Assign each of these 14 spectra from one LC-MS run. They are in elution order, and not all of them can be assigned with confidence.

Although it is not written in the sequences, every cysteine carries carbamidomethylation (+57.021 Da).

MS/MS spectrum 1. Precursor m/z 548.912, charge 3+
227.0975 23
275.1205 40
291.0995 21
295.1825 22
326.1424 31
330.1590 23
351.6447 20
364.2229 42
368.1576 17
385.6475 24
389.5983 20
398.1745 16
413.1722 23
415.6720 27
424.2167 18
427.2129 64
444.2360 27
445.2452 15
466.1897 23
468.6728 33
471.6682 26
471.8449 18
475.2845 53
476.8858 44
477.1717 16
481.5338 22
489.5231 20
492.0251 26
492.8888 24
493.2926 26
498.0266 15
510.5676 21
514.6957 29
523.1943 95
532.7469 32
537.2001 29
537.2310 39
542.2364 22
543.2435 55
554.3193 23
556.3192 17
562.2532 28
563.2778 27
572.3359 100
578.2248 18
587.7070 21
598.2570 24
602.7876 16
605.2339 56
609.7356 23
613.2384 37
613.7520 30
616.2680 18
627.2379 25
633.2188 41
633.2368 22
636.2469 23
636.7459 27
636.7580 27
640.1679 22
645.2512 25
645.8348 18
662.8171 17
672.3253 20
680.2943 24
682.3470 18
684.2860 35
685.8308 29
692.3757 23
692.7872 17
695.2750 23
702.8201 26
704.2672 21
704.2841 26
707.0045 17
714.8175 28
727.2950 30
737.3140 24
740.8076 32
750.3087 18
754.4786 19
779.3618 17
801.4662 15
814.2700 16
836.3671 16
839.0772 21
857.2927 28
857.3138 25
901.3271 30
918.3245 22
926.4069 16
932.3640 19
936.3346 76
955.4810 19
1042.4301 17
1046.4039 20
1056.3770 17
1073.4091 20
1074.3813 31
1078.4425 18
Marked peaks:
y4	475.2845
y5	572.3359
y10(2+)	602.7876
y12(2+)	714.8175
y12(3+)	476.8858
y13(3+)	510.5676
b5	578.2248
b8	936.3346
b8(2+)	468.6728
b9	1073.4091
b9(2+)	537.2001
b11(2+)	636.2469
b12(2+)	692.7872
y5-H2O	554.3193
y6-NH3	692.3757
b8-H2O	918.3245
b9-NH3	1056.3770
b11-H2O(2+)	627.2379
b12-NH3(2+)	684.2860
b13-H2O(2+)	740.8076
parent-NH3(3+)	543.2435
internal TSH	326.1424
b11(2+) 13C	636.7459
Possible peptides:
- DTSHHDQDHPTLNK 98%
Explained intensity: 28%; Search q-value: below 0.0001; Order taken from the database: S3-H4, D6-D8, N13-K14

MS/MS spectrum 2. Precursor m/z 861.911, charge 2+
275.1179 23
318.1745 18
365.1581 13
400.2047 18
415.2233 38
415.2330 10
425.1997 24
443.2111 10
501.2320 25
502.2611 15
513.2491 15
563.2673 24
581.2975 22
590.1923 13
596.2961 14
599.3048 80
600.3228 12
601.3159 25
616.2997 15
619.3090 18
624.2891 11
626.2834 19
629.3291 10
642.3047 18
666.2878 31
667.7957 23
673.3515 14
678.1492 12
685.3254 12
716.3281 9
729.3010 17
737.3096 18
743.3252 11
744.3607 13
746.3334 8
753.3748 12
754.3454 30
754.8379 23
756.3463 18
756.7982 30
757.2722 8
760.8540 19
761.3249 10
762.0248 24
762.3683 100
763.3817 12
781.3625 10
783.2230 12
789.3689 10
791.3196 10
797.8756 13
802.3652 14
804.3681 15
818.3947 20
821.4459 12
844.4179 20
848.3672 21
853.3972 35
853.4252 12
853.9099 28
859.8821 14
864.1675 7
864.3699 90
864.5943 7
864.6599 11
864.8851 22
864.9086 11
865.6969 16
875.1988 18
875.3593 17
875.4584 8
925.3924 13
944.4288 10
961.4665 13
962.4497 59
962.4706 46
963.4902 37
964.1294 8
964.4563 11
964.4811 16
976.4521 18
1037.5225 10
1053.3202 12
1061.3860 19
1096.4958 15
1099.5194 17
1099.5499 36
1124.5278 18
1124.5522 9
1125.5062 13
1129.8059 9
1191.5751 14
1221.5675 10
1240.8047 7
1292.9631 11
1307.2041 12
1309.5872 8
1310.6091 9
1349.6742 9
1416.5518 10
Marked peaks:
y3	318.1745
y4	415.2330
y5	502.2611
y6	599.3048
b6	763.3817
b8	963.4902
y6-H2O	581.2975
b6-NH3	746.3334
Possible peptides:
- SKCLHHSICPSPGNK selected as M+1 30%

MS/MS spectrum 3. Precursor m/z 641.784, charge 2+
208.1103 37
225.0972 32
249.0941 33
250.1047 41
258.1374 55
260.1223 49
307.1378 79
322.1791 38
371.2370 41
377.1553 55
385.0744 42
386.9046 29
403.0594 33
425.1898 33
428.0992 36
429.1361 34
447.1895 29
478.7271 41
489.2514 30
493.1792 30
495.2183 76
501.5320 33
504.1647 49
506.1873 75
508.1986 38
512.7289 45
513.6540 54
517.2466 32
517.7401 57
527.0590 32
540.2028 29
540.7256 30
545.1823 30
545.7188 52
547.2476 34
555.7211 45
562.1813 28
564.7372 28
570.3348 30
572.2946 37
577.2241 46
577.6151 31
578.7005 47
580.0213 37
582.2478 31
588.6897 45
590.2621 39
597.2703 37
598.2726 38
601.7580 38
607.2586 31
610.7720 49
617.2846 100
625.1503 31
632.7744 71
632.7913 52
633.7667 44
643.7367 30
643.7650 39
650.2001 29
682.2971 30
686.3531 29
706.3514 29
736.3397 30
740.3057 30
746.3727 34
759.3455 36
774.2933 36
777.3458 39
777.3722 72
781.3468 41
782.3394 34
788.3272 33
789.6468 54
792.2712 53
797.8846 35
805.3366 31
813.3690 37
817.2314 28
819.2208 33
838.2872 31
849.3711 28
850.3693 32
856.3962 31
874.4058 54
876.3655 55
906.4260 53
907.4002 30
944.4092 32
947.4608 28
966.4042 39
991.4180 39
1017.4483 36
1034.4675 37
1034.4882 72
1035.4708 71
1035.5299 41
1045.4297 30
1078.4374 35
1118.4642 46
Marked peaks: none
Possible peptides: unidentified

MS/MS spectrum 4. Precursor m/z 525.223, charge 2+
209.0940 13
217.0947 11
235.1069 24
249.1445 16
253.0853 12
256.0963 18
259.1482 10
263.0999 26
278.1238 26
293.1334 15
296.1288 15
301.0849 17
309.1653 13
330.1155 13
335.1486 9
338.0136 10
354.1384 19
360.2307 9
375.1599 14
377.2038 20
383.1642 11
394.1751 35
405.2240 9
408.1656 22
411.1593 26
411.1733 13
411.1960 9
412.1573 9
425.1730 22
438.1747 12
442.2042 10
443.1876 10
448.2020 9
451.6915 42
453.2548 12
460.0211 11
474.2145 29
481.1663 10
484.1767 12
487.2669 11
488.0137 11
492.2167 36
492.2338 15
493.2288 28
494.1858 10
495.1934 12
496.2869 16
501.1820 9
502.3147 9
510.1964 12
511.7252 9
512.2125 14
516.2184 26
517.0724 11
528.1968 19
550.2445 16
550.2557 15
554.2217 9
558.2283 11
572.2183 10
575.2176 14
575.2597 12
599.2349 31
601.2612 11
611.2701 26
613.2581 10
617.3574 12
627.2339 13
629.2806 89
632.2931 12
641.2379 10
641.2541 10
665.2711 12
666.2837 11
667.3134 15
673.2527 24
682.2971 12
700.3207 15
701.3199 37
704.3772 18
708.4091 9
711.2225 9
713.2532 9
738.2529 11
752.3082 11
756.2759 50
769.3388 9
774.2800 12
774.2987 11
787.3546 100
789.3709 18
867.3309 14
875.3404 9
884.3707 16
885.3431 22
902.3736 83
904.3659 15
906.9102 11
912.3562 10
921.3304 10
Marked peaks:
y3	377.2038
y4	492.2338
y5	629.2806
y6	700.3207
y7	787.3546
y7(2+)	394.1751
y8	902.3736
y8(2+)	451.6915
b2	263.0999
b5	558.2283
b6	673.2527
b7	774.2987
y4-H2O	474.2145
y5-H2O	611.2701
y6-H2O	682.2971
y7-H2O	769.3388
y8-H2O	884.3707
y8-NH3(2+)	443.1876
b7-H2O	756.2759
b8-H2O	885.3431
a2	235.1069
parent-H2O(2+)	516.2184
internal HDT	354.1384
internal DSAH	411.1593
internal AHDT	425.1730
Possible peptides:
- FDSAHDTEK 99%
Explained intensity: 43%; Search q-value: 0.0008; Order taken from the database: E8-K9

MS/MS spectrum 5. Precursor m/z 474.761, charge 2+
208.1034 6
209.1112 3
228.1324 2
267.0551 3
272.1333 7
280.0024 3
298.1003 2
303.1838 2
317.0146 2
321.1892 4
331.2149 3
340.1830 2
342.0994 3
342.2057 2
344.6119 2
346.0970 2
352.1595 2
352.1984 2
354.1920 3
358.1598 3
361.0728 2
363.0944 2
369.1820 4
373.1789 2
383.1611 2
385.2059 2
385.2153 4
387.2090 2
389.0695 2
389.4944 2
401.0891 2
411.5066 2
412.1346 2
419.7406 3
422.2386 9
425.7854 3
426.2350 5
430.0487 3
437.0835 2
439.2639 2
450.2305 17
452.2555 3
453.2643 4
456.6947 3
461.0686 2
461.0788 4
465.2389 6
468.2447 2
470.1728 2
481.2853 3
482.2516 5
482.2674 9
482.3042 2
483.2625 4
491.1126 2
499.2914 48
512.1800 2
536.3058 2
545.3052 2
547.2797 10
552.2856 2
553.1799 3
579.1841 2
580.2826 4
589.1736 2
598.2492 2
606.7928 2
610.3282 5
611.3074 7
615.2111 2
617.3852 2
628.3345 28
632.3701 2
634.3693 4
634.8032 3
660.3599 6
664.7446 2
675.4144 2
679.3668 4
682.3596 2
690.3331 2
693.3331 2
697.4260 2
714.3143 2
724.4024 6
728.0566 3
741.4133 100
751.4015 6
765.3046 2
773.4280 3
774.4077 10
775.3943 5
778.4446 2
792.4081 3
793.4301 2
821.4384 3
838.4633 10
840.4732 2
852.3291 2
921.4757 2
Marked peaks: none
Possible peptides: no peptide assigned

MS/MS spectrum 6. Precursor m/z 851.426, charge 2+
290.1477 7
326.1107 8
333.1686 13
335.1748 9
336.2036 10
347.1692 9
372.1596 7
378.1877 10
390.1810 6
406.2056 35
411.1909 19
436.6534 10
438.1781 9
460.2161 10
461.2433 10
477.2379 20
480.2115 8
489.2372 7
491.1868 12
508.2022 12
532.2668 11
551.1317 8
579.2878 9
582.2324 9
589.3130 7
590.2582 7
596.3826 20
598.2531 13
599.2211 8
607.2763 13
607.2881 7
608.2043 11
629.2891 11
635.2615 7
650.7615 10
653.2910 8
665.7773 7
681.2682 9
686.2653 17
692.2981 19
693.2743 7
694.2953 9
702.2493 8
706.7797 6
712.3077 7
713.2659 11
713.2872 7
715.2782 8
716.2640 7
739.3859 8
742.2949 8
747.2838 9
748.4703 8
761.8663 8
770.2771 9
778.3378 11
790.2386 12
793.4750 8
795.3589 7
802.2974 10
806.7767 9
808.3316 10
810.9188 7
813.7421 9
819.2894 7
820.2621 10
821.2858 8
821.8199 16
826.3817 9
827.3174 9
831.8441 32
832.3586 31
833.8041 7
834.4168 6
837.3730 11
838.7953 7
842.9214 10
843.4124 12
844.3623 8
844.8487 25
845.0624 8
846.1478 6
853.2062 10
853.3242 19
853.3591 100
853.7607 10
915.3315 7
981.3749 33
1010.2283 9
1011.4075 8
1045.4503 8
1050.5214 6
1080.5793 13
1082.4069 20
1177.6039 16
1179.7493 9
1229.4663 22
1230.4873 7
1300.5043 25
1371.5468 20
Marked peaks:
y5	596.3826
y10	1080.5793
y11(2+)	589.3130
b4	411.1909
parent-NH3(2+)	842.9214
Possible peptides:
- PQNANPPSGQDVPRPK 60%

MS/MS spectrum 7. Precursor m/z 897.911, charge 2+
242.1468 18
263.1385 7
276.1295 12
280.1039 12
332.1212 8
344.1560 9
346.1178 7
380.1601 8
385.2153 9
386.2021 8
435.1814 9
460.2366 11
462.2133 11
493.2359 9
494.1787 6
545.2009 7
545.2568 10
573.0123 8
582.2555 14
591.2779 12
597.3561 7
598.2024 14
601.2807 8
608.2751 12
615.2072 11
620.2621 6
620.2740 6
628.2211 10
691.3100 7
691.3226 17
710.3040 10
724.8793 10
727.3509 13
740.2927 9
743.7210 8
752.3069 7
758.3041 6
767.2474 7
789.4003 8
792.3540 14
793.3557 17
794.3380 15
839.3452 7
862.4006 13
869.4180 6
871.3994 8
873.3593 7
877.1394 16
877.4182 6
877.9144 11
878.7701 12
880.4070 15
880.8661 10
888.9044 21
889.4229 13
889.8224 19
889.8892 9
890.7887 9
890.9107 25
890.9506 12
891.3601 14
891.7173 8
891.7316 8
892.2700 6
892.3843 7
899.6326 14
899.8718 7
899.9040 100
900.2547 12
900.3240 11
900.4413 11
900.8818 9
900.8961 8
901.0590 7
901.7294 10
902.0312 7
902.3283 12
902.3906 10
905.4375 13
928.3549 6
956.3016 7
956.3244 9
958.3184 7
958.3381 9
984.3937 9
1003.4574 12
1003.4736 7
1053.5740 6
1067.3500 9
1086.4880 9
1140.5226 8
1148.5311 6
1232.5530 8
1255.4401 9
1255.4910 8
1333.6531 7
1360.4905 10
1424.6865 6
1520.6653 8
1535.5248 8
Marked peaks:
y5	620.2740
y6	691.3226
y7	792.3540
y8	905.4375
y11	1232.5530
b2	242.1468
b9	1003.4736
b14	1520.6653
y3-H2O	385.2153
y3-NH3	386.2021
y9-NH3	1003.4574
y11-NH3(2+)	608.2751
b5-H2O	545.2568
b8-NH3	873.3593
b10-H2O	1086.4880
parent-H2O(2+)	888.9044
parent-NH3(2+)	889.4229
Possible peptides:
- QLGTYT[Dehydrated]EDITACGQQK 15%
- QLGTYTED[Dehydrated]ITACGQQK 10%
- QLGTYTE[Dehydrated]DITACGQQK 10%
The doubt is over which residue is modified.

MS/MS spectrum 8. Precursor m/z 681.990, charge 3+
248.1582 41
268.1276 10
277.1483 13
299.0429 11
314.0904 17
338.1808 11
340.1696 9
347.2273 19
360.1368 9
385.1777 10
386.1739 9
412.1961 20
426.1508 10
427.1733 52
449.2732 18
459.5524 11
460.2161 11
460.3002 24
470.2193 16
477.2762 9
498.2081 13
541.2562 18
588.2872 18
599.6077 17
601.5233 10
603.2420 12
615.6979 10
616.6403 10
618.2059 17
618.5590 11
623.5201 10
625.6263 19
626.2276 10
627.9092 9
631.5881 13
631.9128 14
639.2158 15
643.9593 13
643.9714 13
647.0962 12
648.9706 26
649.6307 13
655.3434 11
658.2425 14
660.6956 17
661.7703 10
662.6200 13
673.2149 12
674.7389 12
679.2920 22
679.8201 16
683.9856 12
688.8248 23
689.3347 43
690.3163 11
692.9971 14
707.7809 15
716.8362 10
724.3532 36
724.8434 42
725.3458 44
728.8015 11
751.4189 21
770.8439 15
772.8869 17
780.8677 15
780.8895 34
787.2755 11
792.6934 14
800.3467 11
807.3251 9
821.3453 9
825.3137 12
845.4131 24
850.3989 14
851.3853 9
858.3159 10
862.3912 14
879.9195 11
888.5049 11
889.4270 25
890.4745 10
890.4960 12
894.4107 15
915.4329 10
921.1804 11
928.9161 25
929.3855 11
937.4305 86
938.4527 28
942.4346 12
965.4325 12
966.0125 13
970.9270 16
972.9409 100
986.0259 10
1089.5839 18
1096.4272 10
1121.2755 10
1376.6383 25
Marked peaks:
y2	248.1582
y3	347.2273
y4	460.3002
y6	751.4189
y7	888.5049
y11	1376.6383
y11(2+)	688.8248
y12(2+)	724.3532
y13(2+)	780.8895
y14(2+)	845.4131
y15(2+)	879.9195
y16(2+)	937.4305
y17(2+)	972.9409
y17(3+)	648.9706
y11-H2O(2+)	679.8201
y16-NH3(2+)	928.9161
b3-H2O	268.1276
Possible peptides:
- VADS[Dehydrated]ELACEQAHQYLVTK 60%
- VAD[Dehydrated]SELACEQAHQYLVTK 20%
- VADSE[Dehydrated]LACEQAHQYLVTK 10%
The doubt is over which residue is modified.

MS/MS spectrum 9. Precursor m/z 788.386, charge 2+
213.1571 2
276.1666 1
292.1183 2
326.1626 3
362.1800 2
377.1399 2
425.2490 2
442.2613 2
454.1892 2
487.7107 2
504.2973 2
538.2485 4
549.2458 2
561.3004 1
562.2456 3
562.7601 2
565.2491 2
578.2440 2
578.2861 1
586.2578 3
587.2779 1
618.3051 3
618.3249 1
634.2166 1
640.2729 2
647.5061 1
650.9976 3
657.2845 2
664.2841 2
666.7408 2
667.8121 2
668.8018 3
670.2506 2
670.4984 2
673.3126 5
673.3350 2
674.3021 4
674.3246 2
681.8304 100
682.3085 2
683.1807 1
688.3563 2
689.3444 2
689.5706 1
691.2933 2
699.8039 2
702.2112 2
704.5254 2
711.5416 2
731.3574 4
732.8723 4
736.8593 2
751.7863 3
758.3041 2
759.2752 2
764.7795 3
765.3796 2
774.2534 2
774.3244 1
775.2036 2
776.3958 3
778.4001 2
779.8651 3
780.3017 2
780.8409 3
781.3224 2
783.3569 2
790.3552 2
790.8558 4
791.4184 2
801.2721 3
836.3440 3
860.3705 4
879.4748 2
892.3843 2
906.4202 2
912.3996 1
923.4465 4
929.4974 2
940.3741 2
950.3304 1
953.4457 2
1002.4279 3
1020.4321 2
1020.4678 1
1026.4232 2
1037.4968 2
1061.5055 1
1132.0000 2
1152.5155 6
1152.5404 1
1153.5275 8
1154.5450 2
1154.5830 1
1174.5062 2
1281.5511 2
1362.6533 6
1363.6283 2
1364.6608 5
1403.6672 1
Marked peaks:
y2	276.1666
y5	618.3249
y6	689.3444
y7	776.3958
y8	923.4465
y9	1037.4968
y10	1152.5404
y12	1362.6533
y12(2+)	681.8304
y13(2+)	731.3574
y8-NH3	906.4202
y9-NH3	1020.4678
y12-NH3(2+)	673.3126
b7-NH3	783.3569
parent-NH3(2+)	779.8651
internal PLN[Deamidated]NF	587.2779
Possible peptides:
- NVPLN[Deamidated]NFSADQVTR 98%
Explained intensity: 42%; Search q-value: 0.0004; Order taken from the database: P3-L4, D10-V12, T13-R14

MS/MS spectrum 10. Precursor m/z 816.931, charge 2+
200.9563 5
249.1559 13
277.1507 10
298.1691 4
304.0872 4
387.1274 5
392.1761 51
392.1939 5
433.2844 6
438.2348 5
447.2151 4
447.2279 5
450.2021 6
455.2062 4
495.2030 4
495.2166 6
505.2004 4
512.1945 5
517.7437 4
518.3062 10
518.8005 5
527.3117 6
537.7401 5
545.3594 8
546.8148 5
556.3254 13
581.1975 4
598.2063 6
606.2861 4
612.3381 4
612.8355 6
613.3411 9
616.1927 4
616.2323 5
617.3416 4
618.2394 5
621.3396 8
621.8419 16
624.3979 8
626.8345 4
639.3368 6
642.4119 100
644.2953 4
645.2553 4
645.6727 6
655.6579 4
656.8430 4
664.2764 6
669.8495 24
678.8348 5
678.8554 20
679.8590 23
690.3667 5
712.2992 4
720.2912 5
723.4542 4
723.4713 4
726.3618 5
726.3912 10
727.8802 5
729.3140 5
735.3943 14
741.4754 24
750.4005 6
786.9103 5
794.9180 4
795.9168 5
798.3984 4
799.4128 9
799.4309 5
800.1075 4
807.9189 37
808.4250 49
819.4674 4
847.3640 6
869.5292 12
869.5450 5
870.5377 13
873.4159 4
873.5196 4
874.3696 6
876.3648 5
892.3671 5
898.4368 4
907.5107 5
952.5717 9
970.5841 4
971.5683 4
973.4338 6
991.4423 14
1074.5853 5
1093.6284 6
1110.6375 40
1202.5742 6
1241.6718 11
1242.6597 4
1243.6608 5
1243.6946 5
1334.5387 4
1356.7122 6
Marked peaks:
y5	545.3594
y6	642.4119
y7	741.4754
y8	869.5292
y9	970.5841
y10(2+)	527.3117
y11	1110.6375
y12	1241.6718
y12(2+)	621.3396
y13	1356.7122
y13(2+)	678.8554
y14(2+)	735.3943
b2	277.1507
b3	392.1761
b8	892.3671
b9	991.4423
y6-H2O	624.3979
y7-H2O	723.4713
y9-H2O	952.5717
y10-H2O(2+)	518.3062
y10-NH3(2+)	518.8005
y11-H2O(2+)	546.8148
y12-H2O(2+)	612.3381
y12-NH3(2+)	612.8355
y13-H2O(2+)	669.8495
y14-H2O(2+)	726.3912
b4-H2O	505.2004
b6-H2O	645.2553
b8-H2O	874.3696
b9-H2O	973.4338
a2	249.1559
parent-H2O(2+)	807.9189
internal DMGT[Dehydrated]	387.1274
y12-NH3(2+) 13C	613.3411
parent-H2O(2+) 13C	808.4250
y8 13C	870.5377
Possible peptides:
- YLDMGT[Dehydrated]TQVPLATLK 80%
- YLDMGTT[Dehydrated]QVPLATLK 10%
The doubt is over which residue is modified.

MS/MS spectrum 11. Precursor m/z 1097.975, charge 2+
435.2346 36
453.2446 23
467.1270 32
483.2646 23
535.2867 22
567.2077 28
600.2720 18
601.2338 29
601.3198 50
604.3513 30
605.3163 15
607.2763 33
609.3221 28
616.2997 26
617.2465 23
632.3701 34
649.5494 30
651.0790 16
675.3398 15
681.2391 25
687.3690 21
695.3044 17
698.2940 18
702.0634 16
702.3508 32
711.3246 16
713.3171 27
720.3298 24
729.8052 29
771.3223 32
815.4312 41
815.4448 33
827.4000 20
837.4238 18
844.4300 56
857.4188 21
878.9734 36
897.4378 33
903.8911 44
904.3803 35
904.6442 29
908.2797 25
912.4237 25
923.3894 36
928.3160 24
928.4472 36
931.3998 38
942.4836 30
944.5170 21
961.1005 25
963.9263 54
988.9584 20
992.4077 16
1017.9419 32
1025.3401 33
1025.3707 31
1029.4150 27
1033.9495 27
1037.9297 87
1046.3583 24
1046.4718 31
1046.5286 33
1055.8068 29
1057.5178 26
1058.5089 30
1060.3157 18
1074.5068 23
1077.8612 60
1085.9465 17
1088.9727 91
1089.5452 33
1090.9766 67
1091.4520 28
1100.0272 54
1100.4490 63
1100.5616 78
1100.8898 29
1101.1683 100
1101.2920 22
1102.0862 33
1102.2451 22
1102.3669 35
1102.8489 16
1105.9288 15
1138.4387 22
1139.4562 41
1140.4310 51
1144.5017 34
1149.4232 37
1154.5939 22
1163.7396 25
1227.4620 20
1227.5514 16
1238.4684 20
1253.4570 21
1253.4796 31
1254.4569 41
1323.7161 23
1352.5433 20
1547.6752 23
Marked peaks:
y5	681.2391
y8	1025.3707
y9	1138.4387
y10	1253.4796
y11	1352.5433
y16(2+)	931.3998
b6	616.2997
b9	942.4836
b10	1057.5178
b17(2+)	963.9263
b7-NH3	713.3171
parent-H2O(2+)	1088.9727
Possible peptides:
- YGLGPQNIVDLTNEDHCYS 75%

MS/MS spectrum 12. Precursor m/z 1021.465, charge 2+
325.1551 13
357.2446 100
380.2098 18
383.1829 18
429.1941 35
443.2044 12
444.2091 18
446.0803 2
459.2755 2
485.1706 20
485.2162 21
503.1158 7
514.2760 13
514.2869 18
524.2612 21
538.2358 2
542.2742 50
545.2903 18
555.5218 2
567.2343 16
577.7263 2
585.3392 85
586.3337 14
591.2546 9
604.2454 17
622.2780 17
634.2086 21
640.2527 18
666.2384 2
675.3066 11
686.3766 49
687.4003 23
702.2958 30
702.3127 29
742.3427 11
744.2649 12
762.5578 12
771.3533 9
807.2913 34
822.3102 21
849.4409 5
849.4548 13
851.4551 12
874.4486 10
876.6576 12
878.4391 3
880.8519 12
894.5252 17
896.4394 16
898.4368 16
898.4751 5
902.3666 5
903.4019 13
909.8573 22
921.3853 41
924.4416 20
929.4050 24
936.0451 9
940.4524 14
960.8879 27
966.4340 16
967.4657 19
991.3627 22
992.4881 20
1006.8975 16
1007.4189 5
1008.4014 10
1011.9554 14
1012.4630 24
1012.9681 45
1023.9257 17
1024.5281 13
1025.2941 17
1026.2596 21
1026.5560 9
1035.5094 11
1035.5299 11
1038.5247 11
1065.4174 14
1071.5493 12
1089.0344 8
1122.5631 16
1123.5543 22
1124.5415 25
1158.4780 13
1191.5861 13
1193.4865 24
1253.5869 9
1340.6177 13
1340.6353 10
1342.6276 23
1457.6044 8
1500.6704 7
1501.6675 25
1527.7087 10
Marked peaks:
y3	357.2446
y5	585.3392
y7	849.4548
y8	1035.5299
y9	1122.5631
y10	1253.5869
y11	1340.6353
y12	1500.6704
y15(2+)	929.4050
b5	542.2742
b6	702.3127
b9	1007.4189
b10	1193.4865
b12	1457.6044
b5-H2O	524.2612
b8-H2O	902.3666
a5	514.2869
parent-H2O(2+)	1012.4630
parent-NH3(2+)	1012.9681
internal AEEV	429.1941
Possible peptides:
- IAEEVCSMSWYTPMPIK 99%
Explained intensity: 32%; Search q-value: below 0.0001; Order taken from the database: I1-A2, E3-V5, Y11-T12, P13-M14, P15-K17

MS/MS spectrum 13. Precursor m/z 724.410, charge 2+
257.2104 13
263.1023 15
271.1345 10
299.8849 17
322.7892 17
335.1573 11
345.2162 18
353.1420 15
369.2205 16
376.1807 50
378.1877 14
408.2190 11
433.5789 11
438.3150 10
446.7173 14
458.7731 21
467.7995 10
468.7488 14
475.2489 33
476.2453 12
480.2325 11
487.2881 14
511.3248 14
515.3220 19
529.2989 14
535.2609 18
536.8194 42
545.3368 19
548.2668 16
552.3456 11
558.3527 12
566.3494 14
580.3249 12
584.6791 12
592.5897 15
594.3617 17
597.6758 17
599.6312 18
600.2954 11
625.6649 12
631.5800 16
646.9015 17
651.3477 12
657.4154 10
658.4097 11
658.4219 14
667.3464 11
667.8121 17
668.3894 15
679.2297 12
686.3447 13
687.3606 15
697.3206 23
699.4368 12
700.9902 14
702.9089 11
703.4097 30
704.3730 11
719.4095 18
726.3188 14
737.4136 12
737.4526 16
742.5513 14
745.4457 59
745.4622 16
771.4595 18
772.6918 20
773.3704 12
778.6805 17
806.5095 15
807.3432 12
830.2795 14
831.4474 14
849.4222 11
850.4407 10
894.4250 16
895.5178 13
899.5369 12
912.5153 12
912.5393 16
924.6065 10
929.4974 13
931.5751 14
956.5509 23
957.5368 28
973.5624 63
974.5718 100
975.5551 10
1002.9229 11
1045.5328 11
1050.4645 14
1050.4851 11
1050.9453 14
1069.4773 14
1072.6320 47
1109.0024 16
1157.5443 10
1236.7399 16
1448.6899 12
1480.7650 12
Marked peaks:
y3	345.2162
y5	545.3368
y6	658.4219
y7	745.4622
y8(2+)	458.7731
y9	973.5624
y9(2+)	487.2881
y10	1072.6320
y10(2+)	536.8194
b2	263.1023
b3	376.1807
b4	475.2489
y8-NH3	899.5369
y9-NH3	956.5509
b6-NH3	686.3447
b7-NH3	773.3704
Possible peptides:
- DFIVGK[Carbamyl]SLTVLGR 90%
Explained intensity: 24%; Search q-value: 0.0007; Order taken from the database: D1-F2, T9-V10, L11-R13

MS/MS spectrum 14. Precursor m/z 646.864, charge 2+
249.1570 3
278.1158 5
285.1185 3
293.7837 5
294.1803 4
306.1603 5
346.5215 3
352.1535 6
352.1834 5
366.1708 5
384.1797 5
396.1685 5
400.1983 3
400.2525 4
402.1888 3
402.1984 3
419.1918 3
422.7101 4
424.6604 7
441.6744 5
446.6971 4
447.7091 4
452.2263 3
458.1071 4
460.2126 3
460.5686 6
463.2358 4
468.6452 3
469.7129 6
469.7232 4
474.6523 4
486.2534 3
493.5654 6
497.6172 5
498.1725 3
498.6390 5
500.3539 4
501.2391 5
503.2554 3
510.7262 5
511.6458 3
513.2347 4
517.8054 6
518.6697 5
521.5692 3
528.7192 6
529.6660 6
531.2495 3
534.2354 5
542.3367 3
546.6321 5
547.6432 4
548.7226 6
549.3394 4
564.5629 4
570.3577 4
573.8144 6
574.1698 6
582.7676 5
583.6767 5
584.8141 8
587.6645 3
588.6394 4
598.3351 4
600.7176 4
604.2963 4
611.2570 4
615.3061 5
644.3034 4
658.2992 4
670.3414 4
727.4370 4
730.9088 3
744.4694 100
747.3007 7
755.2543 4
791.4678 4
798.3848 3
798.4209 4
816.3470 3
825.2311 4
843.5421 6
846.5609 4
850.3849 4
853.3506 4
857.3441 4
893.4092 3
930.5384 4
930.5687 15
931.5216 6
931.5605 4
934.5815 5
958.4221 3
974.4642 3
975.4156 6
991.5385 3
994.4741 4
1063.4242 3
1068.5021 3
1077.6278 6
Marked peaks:
y4	500.3539
y6	744.4694
y7	843.5421
y8	930.5687
y9	1077.6278
y6-NH3	727.4370
b6-H2O	531.2495
internal PFLIV	570.3577
Possible peptides:
- GSAFSVPFLIVR 85%
Explained intensity: 27%; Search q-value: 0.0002; Order taken from the database: G1-A3, P7-F8, L9-R12

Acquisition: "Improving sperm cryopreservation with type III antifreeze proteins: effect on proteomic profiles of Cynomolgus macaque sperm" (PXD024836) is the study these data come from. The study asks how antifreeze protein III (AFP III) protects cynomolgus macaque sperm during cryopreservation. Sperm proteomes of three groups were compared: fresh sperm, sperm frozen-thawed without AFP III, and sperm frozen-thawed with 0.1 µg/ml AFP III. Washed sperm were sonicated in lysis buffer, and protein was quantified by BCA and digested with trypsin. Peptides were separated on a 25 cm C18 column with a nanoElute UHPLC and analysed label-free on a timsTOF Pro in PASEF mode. Sample conditions: organism: Macaca fascicularis; material: sperm. Digestion was done with trypsin. Recorded on timsTOF Pro.